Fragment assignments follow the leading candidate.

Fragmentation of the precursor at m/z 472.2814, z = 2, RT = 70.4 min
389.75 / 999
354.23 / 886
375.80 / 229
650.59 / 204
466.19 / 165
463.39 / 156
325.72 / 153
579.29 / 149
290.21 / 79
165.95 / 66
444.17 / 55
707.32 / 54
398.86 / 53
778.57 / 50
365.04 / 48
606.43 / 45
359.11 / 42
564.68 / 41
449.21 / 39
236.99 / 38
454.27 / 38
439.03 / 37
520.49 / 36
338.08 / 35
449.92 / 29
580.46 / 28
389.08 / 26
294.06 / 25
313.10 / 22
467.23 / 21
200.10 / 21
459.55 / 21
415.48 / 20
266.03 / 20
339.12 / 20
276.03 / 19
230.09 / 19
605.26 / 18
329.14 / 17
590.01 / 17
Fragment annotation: 165.95 = y1 +F, 236.99 = y2 +A, 294.06 = y3 +G, 365.04 = y4 +A, 329.14 = b1 +[TMT6plex]-V, 466.19 = b2 +H, 579.29 = b3 +I, 325.72 = b4^2 +A, 707.32 = b5 +G, 354.23 = b5^2, 389.75 = b6^2 +A, 276.03 = y3-H2O, 463.39 = prec-H2O^2, 467.23 = b2 isotope, 580.46 = b3 isotope
Rank 1: [TMT6plex]-VHIAGAF
Confidence: 0.99
PTMs: a TMT 6/10/11-plex tag on the N-terminus
Chemical formula: C42[13C]4H71N10[15N]O10
Backbone bonds with an ion: 6 of 6
Observed mass: 942.548 Da
Specificity: one end was not made by the enzyme

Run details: The sample was prepared from Mus musculus. Jejunal tissue lysed by bead-beating, trypsin digested, TMT 6-plex labelled, C18 nanoLC 120 min gradient, Orbitrap Fusion Lumos with MS2 and MS3 (SPS) acquisition. Recorded for this sample: material: jejunal tissue. The digest was prepared with trypsin. Setup: Orbitrap Fusion Lumos, CID. Fragment masses are of low resolution, good to about 0.5 m/z.